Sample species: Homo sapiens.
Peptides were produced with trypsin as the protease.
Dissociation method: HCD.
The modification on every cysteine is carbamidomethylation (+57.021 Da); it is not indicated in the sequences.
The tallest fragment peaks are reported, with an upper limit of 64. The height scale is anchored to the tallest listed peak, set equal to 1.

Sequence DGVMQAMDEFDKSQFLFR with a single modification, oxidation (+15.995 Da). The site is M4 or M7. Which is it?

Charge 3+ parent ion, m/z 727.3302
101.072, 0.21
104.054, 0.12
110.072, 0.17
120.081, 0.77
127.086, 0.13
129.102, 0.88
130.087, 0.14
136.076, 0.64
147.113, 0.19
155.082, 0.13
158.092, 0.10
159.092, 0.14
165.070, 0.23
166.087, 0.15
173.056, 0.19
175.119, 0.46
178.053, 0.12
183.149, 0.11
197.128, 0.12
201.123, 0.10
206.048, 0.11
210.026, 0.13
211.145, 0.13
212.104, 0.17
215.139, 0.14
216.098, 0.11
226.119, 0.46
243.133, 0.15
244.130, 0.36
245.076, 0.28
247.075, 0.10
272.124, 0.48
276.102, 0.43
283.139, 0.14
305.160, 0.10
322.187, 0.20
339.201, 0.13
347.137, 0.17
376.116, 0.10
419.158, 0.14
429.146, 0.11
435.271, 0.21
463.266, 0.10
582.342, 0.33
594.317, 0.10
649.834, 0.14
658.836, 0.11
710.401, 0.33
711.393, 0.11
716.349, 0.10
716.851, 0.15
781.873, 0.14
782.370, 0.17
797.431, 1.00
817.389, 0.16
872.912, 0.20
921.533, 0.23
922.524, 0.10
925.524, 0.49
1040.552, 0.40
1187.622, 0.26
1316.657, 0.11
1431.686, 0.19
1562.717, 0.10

The modification must be on M4, not on M7, to fit b4 at 419.158, y12++ at 781.873 and y13++ at 817.389. The residue carrying it is M4: DGVM(ox)QAMDEFDKSQFLFR.

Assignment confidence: 99%
Assigned peaks: 797.431: y6; 120.081: Imm-F; 925.524: y7; 272.124: b3; 175.119: y1; 276.102: int M(ox)Q; 1040.552: y8; 244.130: a3; 710.401: y5; 582.342: y4; 245.076: int DE; 1187.622: y9; 435.271: y3; 101.072: Imm-Q; 872.912: y14-NH3++; 322.187: y2; 173.056: b2; 1431.686: y11; 347.137: int M(ox)QA; 782.370: y12++ M+1; 817.389: y13++; 716.851: y11++ M+1; 649.834: y10-H2O++; 781.873: y12++; 419.158: b4; 104.054: Imm-M; 1316.657: y10; 658.836: y10++; 216.098: int SQ; 376.116: int MDE; 158.092: y1-NH3; 1562.717: y12; 716.349: y11++; 247.075: int MD; 305.160: y2-NH3; 594.317: y9++; 463.266: y7++